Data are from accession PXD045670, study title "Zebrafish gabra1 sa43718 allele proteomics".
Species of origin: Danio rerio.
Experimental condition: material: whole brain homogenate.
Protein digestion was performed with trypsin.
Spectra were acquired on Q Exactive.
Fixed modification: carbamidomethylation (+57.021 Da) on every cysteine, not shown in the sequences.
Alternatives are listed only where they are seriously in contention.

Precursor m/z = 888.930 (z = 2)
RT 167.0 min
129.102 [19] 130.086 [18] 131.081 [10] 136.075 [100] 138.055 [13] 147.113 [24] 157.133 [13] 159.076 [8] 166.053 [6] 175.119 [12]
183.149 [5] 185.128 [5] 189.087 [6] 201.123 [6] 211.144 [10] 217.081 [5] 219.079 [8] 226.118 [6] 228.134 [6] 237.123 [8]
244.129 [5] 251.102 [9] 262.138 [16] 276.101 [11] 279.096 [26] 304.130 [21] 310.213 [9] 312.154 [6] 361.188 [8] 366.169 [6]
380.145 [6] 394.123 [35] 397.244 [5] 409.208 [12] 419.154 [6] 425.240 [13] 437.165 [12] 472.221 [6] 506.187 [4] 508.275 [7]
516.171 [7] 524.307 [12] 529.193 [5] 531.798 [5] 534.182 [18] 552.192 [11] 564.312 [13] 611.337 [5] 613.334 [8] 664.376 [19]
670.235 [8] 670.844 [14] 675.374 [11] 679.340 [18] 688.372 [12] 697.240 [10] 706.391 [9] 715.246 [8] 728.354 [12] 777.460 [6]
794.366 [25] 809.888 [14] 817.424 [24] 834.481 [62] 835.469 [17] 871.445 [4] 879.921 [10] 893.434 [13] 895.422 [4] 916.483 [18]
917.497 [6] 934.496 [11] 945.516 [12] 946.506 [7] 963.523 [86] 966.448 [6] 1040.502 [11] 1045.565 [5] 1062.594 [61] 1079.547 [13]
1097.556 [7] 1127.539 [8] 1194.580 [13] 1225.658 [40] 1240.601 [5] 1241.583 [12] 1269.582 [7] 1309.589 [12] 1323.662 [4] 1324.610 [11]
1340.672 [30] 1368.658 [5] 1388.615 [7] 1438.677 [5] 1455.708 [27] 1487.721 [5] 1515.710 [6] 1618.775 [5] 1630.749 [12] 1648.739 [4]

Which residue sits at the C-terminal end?
Residue: lysine (K).

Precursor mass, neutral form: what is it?
1775.845 Da. Working: subtract the proton mass 1.00728 from the m/z, then multiply by 2.

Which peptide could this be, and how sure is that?
GTYDDYVEGLRVFDK
Certainty: confident, 99%

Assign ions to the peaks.
y1-H2O at 129.10; y1-NH3 at 130.09; a2 at 131.08; Imm-Y at 136.08; y1 at 147.11; b2 at 159.08; y2-H2O at 244.13; int(YD-CO) at 251.10; y2 at 262.14; int(YD) at 279.10; b3-H2O at 304.13; int(TYD) at 380.15; int(YDD) at 394.12; y3 at 409.21; b4-H2O at 419.15; b4 at 437.17; y4 at 508.28; y9++ at 531.80; b5-H2O at 534.18; b5 at 552.19; y10++ at 613.33; y5 at 664.38; y11++ at 670.84; b6-H2O at 697.24; b6 at 715.25; y12++ at 728.35; y6 at 777.46; y13++ at 809.89; y7 at 834.48; parent-H2O++ at 879.92; y8-H2O at 945.52; y8-NH3 at 946.51; y8 at 963.52; y9-NH3 at 1045.57; y9 at 1062.59; y10 at 1225.66; a11 at 1241.58; b11 at 1269.58; y11-NH3 at 1323.66; y11 at 1340.67; b12 at 1368.66; y12-NH3 at 1438.68; y12 at 1455.71; a13 at 1487.72; b13 at 1515.71; y13 at 1618.78; b14 at 1630.75

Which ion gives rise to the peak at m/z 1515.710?
m/z 1515.710 represents b13, namely the first 13 residues (GTYDDYVEGLRVF), charge 1+.

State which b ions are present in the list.
b2, b4, b5, b6, b11, b12, b13 and b14.

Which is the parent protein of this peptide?
Fast skeletal muscle myosin light polypeptide 3 (mylz3, Q9I8U7), residues 84 to 98.

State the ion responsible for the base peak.
The ion observed at m/z 136.075 is Imm-Y. It represents the immonium ion of tyrosine.